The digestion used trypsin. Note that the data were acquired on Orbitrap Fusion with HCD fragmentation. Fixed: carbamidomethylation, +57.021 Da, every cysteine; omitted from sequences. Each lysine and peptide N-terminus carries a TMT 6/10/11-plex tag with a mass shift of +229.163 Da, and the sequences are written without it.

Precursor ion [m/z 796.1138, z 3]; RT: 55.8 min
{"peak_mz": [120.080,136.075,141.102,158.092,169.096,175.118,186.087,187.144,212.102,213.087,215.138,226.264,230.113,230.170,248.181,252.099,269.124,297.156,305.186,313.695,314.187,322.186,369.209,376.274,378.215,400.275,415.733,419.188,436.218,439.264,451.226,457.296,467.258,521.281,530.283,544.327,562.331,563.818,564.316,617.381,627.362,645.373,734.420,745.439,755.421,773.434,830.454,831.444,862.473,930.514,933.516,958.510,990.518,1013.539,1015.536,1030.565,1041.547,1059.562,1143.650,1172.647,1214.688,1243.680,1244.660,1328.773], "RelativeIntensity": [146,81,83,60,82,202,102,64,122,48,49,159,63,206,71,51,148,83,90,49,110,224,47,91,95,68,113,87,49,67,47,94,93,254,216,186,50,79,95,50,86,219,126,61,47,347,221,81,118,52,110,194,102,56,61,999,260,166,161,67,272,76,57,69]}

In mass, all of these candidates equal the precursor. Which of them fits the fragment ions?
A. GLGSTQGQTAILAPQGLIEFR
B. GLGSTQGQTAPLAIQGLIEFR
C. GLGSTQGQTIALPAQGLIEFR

C (GLGSTQGQTIALPAQGLIEFR).

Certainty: 0.99
Labelled peaks:
F immonium 120.080
internal-PA-CO 141.102
y1-NH3 158.092
internal-PA 169.096
y1 175.118
internal-QG 186.087
internal-TI-CO 187.144
internal-TQ-H2O 212.102
internal-TI 215.138
internal-TQ 230.113
cleaved tag 230.170
internal-PAQ 297.156
y2 322.186
b2 400.275
y3 451.226
b3 457.296
y8^2 467.258
b4 544.327
y10-NH3^2 563.818
y4 564.316
a5 617.381
b5-H2O 627.362
b5 645.373
y6 734.420
a6 745.439
b6-H2O 755.421
b6 773.434
b7 830.454
y7 862.473
a8 930.514
y8 933.516
b8 958.510
y9-NH3 1013.539
y9 1030.565
b9-H2O 1041.547
b9 1059.562
y10 1143.650
b10 1172.647
y11 1214.688
b11 1243.680